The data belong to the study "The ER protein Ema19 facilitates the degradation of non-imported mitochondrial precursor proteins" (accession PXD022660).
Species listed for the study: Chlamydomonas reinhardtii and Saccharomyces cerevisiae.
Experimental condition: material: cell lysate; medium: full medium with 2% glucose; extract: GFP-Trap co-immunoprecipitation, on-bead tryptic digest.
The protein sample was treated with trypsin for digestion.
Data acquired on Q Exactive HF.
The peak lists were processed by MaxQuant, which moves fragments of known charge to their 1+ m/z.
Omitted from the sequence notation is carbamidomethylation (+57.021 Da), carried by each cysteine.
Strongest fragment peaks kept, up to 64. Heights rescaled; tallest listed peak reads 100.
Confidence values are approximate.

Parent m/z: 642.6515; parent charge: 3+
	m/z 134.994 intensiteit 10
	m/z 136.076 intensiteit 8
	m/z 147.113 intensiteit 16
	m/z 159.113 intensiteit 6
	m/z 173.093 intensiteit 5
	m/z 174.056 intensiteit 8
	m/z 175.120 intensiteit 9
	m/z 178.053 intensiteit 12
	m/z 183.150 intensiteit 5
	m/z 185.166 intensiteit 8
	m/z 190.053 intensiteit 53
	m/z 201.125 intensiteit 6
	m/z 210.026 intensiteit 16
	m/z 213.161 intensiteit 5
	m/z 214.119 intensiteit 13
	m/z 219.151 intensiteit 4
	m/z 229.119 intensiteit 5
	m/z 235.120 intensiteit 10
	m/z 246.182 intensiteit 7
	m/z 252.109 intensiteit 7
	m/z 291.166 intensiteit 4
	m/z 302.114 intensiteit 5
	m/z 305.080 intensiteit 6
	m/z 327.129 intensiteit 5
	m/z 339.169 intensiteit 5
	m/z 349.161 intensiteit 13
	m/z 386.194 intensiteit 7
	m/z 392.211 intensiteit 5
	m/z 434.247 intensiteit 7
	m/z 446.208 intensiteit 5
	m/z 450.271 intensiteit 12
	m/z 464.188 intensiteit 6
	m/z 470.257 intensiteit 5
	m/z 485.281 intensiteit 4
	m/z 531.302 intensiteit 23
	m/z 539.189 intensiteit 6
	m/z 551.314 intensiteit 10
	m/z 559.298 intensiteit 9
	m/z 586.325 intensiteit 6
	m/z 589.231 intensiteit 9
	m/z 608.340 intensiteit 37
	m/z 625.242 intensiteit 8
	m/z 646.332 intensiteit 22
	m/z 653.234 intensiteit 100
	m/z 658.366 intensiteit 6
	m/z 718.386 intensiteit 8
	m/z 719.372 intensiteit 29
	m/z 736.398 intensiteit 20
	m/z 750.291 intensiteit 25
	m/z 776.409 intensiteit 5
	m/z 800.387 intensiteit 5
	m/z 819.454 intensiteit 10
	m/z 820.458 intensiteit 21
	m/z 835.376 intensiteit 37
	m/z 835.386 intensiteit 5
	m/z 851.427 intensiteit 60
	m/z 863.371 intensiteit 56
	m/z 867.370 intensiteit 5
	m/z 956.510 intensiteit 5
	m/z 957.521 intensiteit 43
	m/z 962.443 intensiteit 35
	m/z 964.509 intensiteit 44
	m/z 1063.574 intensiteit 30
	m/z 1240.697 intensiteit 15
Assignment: (ac)-M(ox)DPHNPIVLDQGTGFVK
Confidence: 0.99
Calculated mass: 1924.9353 Da; Explained intensity: 68%; Cleavages seen: 14 of 16; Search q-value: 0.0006; Residues the ladder does not order: P3-H4, G14-F15
Explained peaks:
	m/z 134.994 intensiteit 10 [n/a]
	m/z 136.076 intensiteit 8 [n/a]
	m/z 147.113 intensiteit 16 [y1]
	m/z 159.113 intensiteit 6 [n/a]
	m/z 173.093 intensiteit 5 [n/a]
	m/z 174.056 intensiteit 8 [n/a]
	m/z 175.120 intensiteit 9 [n/a]
	m/z 178.053 intensiteit 12 [n/a]
	m/z 183.150 intensiteit 5 [n/a]
	m/z 185.166 intensiteit 8 [int(IV-28)]
	m/z 190.053 intensiteit 53 [b1]
	m/z 201.125 intensiteit 6 [int(LD-28)]
	m/z 210.026 intensiteit 16 [n/a]
	m/z 213.161 intensiteit 5 [int(IV)]
	m/z 214.119 intensiteit 13 [n/a]
	m/z 219.151 intensiteit 4 [n/a]
	m/z 229.119 intensiteit 5 [int(LD)]
	m/z 235.120 intensiteit 10 [int(PH)]
	m/z 246.182 intensiteit 7 [y2]
	m/z 252.109 intensiteit 7 [int(HN)]
	m/z 291.166 intensiteit 4 [n/a]
	m/z 302.114 intensiteit 5 [n/a]
	m/z 305.080 intensiteit 6 [b2]
	m/z 327.129 intensiteit 5 [n/a]
	m/z 339.169 intensiteit 5 [n/a]
	m/z 349.161 intensiteit 13 [int(PHN)]
	m/z 386.194 intensiteit 7 [n/a]
	m/z 392.211 intensiteit 5 [n/a]
	m/z 434.247 intensiteit 7 [n/a]
	m/z 446.208 intensiteit 5 [n/a]
	m/z 450.271 intensiteit 12 [y4]
	m/z 464.188 intensiteit 6 [int(DPHN)]
	m/z 470.257 intensiteit 5 [n/a]
	m/z 485.281 intensiteit 4 [n/a]
	m/z 531.302 intensiteit 23 [n/a]
	m/z 539.189 intensiteit 6 [b4]
	m/z 551.314 intensiteit 10 [y5]
	m/z 559.298 intensiteit 9 [int(PHNPI)]
	m/z 586.325 intensiteit 6 [n/a]
	m/z 589.231 intensiteit 9 [n/a]
	m/z 608.340 intensiteit 37 [y6]
	m/z 625.242 intensiteit 8 [a5]
	m/z 646.332 intensiteit 22 [n/a]
	m/z 653.234 intensiteit 100 [b5]
	m/z 658.366 intensiteit 6 [int(PHNPIV)]
	m/z 718.386 intensiteit 8 [y7-18]
	m/z 719.372 intensiteit 29 [y7-17]
	m/z 736.398 intensiteit 20 [y7]
	m/z 750.291 intensiteit 25 [b6]
	m/z 776.409 intensiteit 5 [n/a]
	m/z 800.387 intensiteit 5 [n/a]
	m/z 819.454 intensiteit 10 [n/a]
	m/z 820.458 intensiteit 21 [n/a]
	m/z 835.376 intensiteit 37 [a7]
	m/z 835.386 intensiteit 5 [n/a]
	m/z 851.427 intensiteit 60 [y8]
	m/z 863.371 intensiteit 56 [b7]
	m/z 867.370 intensiteit 5 [n/a]
	m/z 956.510 intensiteit 5 [n/a]
	m/z 957.521 intensiteit 43 [n/a]
	m/z 962.443 intensiteit 35 [b8]
	m/z 964.509 intensiteit 44 [y9]
	m/z 1063.574 intensiteit 30 [y10]
	m/z 1240.697 intensiteit 15 [n/a]